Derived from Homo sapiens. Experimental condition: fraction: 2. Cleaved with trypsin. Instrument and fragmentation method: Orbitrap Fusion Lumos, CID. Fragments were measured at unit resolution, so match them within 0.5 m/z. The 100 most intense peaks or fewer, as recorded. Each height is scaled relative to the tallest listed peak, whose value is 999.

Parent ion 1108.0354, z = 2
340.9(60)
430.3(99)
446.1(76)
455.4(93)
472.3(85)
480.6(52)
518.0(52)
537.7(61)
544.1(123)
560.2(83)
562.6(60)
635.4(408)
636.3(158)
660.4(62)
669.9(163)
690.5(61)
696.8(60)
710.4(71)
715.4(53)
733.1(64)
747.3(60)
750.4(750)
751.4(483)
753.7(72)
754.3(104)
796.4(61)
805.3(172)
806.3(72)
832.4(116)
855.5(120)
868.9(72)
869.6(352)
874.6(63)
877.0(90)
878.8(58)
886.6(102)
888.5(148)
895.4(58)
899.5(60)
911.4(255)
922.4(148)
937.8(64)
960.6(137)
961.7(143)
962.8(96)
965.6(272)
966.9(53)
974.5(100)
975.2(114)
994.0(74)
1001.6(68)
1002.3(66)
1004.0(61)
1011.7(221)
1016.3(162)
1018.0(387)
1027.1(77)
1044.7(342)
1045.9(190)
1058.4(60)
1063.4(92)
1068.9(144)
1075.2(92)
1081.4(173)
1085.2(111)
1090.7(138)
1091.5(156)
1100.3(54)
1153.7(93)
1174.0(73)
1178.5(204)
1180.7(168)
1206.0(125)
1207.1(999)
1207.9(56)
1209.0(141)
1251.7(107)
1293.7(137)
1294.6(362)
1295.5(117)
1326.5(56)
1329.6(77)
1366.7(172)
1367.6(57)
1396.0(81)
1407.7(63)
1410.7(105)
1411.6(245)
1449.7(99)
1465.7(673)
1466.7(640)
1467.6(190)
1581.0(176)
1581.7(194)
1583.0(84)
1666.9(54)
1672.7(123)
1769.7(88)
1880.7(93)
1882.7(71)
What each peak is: b2 (430.3), b3 (544.1), y5 (635.4), y5 M+1 (636.3), y6 (750.4), b5 (805.3), b5 M+1 (806.3), y8 (922.4), b6 (965.6), b8 (1180.7), b9 (1293.7), y12 (1410.7), b11 (1465.7), b11 M+1 (1466.7), b12 (1581.0)
What it could be:
1) [+229.1629]-SLNNFC[+57.0215]SQIGDDRPISY: high
PTMs: a TMT 6/10/11-plex tag on the N-terminus and carbamidomethylation on C6
Monoisotopic mass: 2214.0578 Da
Matched intensity: 27%
Cleavages seen: 8 of 16
Protein: U4/U6 small nuclear ribonucleoprotein Prp4 (PRPF4, O43172)
Residues: 220-236
Species: Homo sapiens
Cleavage: one end was not made by the enzyme